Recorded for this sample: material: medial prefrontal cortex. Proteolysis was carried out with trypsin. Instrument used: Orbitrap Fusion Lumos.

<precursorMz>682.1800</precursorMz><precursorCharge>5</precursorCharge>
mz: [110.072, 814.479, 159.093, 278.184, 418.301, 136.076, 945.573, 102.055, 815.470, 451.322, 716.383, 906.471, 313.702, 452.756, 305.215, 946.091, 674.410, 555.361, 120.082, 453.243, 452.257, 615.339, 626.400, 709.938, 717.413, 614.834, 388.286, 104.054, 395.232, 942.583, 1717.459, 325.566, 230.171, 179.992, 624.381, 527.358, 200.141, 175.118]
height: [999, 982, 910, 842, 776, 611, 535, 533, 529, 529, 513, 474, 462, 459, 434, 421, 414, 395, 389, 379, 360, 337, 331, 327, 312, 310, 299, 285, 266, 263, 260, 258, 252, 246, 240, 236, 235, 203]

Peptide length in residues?
Length: 21 residues.

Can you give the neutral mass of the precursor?
A neutral mass of 3405.864 Da follows from (m/z − 1.00728) × 5.

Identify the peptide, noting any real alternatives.
  [TMTpro]-IHAYNLETNAWEEIATK[TMTpro]PHEK[TMTpro] (0.99)

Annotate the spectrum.
110.07 is imm H; 814.48 is y4; 159.09 is imm W; 278.18 is b2^2; 418.30 is b1; 136.08 is imm Y; 102.06 is imm E; 451.32 is y1; 716.38 is b10^2; 313.70 is b3^2; 305.22 is cleaved tag; 674.41 is y6^2; 555.36 is b2; 452.26 is b5^2; 615.34 is b8-17^2; 626.40 is b3; 709.94 is y7^2; 614.83 is b8-18^2; 395.23 is b4^2; 527.36 is a2

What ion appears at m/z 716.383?
m/z 716.383 is identified as b10^2, representing the first 10 residues (IHAYNLETNA), charge 2+.

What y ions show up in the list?
y1, y4, y6 and y7.

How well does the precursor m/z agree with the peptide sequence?
The m/z should be 682.1773 in theory, so the error is +3.9 ppm.

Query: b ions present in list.
b1, b2, b3, b4, b5 and b10.